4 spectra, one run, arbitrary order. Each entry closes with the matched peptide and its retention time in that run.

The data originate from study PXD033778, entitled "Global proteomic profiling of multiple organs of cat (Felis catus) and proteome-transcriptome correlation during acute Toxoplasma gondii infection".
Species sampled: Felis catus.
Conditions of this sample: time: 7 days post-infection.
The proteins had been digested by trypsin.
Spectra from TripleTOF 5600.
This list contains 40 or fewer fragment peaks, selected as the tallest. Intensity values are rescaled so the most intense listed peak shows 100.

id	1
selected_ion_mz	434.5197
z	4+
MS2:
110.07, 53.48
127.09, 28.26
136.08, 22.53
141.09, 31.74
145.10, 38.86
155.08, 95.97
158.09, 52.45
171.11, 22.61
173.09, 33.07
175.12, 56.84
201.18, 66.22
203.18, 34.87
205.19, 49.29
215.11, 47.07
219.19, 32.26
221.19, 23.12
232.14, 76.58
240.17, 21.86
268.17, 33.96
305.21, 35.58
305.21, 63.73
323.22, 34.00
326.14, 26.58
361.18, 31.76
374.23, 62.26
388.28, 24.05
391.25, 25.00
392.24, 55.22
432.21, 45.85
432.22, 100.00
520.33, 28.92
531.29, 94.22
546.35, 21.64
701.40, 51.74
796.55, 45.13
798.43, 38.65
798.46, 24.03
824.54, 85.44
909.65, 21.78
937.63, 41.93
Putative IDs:
- (+304.21)-SK(+304.21)LPGIVAEGR [99%]
Peak assignments:
175.12  y1
232.14  y2
361.18  y3
432.22  y4
531.29  y5
701.40  y7
798.46  y8
392.24  b1
824.54  b2
937.63  b3
546.35  b5++
158.09  y1-NH3
215.11  y2-NH3
796.55  a2
909.65  a3
127.09  int(PG-CO)
155.08  int(PG)
171.11  int(GI)
268.17  int(LPG)
305.21  whole tag
Recorded at 26.5 min

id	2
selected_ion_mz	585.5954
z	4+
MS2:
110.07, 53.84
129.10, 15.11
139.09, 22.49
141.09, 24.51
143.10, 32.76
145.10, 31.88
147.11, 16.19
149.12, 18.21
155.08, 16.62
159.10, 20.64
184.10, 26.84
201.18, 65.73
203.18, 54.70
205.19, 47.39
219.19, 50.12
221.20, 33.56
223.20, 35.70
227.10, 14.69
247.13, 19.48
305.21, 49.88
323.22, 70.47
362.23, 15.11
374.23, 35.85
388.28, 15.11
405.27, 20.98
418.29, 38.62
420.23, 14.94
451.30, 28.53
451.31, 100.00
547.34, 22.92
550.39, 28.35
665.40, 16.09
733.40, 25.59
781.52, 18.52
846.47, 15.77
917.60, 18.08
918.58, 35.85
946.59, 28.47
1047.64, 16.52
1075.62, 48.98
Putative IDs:
- (+304.21)-LEGELK(+304.21)GPELDVK(+304.21) [99%]
Peak assignments:
451.31  y1
550.39  y2
665.40  y3
418.29  b1
547.34  b2
733.40  b4
846.47  b5
305.21  whole tag
Recorded at 33.8 min

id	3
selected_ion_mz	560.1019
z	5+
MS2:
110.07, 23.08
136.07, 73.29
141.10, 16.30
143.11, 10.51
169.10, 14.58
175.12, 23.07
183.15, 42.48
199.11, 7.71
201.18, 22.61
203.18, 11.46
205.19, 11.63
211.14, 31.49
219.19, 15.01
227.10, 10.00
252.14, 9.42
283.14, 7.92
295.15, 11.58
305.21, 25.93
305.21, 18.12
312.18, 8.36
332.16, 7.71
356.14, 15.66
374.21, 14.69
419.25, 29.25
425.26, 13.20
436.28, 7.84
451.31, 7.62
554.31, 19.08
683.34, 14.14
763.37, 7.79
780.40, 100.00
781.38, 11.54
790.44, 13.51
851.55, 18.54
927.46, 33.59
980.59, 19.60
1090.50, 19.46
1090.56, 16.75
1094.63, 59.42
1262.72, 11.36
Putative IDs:
- (+304.21)-NK(+304.21)ENPAYAPLYFPEELHR [99%]
Peak assignments:
175.12  y1
312.18  y2
425.26  y3
554.31  y4
683.34  y5
780.40  y6
927.46  y7
419.25  b1
851.55  b2
980.59  b3
1094.63  b4
1262.72  b6
295.15  y2-NH3
763.37  y6-NH3
169.10  int(PA)
183.15  int(PL-CO)
199.11  int(PE-CO)
211.14  int(PL)
227.10  int(PE)
332.16  int(PAY)
356.14  int(PEE)
374.21  int(PLY)
110.07  imm(H)
136.07  imm(Y)
305.21  whole tag
Recorded at 36.0 min

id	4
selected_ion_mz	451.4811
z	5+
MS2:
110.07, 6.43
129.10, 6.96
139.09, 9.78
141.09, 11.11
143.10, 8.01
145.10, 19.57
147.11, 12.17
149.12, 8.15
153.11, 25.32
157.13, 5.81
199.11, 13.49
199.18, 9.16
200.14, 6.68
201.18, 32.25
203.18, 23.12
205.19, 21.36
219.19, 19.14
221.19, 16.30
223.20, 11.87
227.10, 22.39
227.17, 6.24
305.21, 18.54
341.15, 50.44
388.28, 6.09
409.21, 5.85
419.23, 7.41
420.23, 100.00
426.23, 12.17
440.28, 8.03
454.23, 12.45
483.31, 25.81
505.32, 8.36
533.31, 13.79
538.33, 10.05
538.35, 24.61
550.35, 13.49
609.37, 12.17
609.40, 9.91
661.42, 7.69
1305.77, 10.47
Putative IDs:
- (+304.21)-DLK(+304.21)PENLLLASK(+304.21) [99%]
Peak assignments:
538.35  y2
609.40  y3
420.23  b1
533.31  b2
483.31  b3++
1305.77  b6
505.32  a2
341.15  int(PEN)
454.23  int(PENL)
305.21  whole tag
Recorded at 35.2 min